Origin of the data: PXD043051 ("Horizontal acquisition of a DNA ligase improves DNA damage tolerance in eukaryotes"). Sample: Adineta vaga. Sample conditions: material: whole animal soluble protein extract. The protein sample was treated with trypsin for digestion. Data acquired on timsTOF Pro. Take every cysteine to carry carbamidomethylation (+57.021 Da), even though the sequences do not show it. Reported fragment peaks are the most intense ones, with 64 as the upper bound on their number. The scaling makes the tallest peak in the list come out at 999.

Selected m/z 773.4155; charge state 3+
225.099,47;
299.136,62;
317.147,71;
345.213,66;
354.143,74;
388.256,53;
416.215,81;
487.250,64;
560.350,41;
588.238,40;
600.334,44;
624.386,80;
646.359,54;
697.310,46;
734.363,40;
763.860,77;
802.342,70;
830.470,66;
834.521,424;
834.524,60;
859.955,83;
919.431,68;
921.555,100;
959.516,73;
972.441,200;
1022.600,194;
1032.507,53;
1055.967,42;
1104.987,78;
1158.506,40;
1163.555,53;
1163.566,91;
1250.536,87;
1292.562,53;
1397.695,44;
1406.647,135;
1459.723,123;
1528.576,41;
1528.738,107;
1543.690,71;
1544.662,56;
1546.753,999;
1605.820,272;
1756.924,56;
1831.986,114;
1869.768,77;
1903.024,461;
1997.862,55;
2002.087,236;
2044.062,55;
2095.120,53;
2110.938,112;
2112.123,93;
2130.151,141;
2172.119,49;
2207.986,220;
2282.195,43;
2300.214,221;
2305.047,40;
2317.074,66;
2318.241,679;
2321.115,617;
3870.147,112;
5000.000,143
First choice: STQVAILHCSAQTSPIHVIQK (firm, 99%)
Mods: only the fixed ones; Monoisotopic mass: 2317.2213 Da; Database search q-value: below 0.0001; Observed mass: 2317.225 Da; Residues whose order the peaks leave open: S1-T2, H8-Q12, P15-I16, H17-V18
Ion assignments:
m/z 2318.241: precursor
m/z 1903.024: y17
m/z 834.521: y7
m/z 1605.820: y14
m/z 2002.087: y18
m/z 1022.600: y9
m/z 2130.151: y19
m/z 1831.986: y16
m/z 921.555: y8
m/z 2112.123: y19-H2O
m/z 859.955: y15^2+
m/z 416.215: b4
m/z 624.386: y5
m/z 317.147: b3
m/z 487.250: b5
m/z 299.136: b3-H2O
m/z 2044.062: b19
m/z 646.359: y12-NH3^2+
m/z 388.256: y3
m/z 2172.119: b20
m/z 1397.695: b13
m/z 600.334: b6